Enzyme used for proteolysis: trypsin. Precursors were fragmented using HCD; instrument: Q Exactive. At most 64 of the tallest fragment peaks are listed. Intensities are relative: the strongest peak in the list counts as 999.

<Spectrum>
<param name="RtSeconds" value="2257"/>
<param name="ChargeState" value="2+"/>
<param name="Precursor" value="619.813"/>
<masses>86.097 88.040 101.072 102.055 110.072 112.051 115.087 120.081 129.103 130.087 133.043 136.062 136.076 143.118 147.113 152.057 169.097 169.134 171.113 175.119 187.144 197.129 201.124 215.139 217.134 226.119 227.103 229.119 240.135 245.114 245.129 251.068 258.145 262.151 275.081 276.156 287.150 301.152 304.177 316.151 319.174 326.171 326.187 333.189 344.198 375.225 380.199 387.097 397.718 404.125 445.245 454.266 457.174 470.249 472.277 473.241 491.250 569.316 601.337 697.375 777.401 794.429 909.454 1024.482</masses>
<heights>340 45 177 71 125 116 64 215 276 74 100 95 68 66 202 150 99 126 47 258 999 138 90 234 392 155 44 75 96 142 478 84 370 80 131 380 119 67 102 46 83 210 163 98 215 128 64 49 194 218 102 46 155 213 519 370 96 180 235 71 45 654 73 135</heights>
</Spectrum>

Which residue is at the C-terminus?
That is arginine (R).

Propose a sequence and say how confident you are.
1. TLDDPQVHASR [99%]

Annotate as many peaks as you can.
187.144 -> a2 | 794.429 -> y7 | 276.156 -> y5-H2O++ | 86.097 -> imm(L/I) | 175.119 -> y1 | 215.139 -> b2 | 470.249 -> y4 | 397.718 -> y7++ | 569.316 -> y5 | 101.072 -> imm(Q) | 226.119 -> PQ internal | 197.129 -> b2-H2O | 1024.482 -> y9 | 110.072 -> imm(H) | 333.189 -> y3 | 201.124 -> LD-CO internal | 262.151 -> y2 | 229.119 -> LD internal | 909.454 -> y8 | 697.375 -> y6 | 777.401 -> y7-NH3 | 88.040 -> imm(D)

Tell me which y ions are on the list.
y1, y2, y3, y4, y5, y6, y7, y8 and y9.